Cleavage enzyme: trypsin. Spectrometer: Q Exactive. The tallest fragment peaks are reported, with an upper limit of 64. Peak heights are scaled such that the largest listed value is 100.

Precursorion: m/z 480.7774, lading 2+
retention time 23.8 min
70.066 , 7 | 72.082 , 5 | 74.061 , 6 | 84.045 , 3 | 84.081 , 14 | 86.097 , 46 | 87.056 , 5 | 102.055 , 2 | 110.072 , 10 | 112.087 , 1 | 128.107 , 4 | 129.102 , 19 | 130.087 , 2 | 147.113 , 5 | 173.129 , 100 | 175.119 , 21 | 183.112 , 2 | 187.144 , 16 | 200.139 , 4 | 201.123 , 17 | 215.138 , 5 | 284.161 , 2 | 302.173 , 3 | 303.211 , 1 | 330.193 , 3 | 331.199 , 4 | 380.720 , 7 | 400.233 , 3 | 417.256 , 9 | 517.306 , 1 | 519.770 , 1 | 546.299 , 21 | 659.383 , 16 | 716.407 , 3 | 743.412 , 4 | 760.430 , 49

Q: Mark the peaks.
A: 175.12 [y1]; 303.21 [y2]; 417.26 [y3]; 546.30 [y4]; 659.38 [y5]; 330.19 [y5 2+]; 760.43 [y6]; 380.72 [y6 2+]; 201.12 [b2]; 302.17 [b3]; 400.23 [y3-NH3]; 183.11 [b2-H2O]; 284.16 [b3-H2O]; 173.13 [a2]; 187.14 [int. IT-CO]; 215.14 [int. IT]; 74.06 [T immonium]; 84.05 [E-H2O immonium]; 84.08 [K-NH3 immonium]; 86.10 [L/I immonium]; 87.06 [N immonium]; 102.06 [E immonium]; 112.09 [R-NH3 immonium]

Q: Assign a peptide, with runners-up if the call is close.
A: SITLENKR - high, 99%

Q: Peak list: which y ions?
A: y1, y2, y3, y4, y5 and y6.

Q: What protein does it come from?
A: ABC transporter C family member 1 (ABCC1, Q9C8G9), residues 1483 to 1490; it is shared, with other genes numbering 1.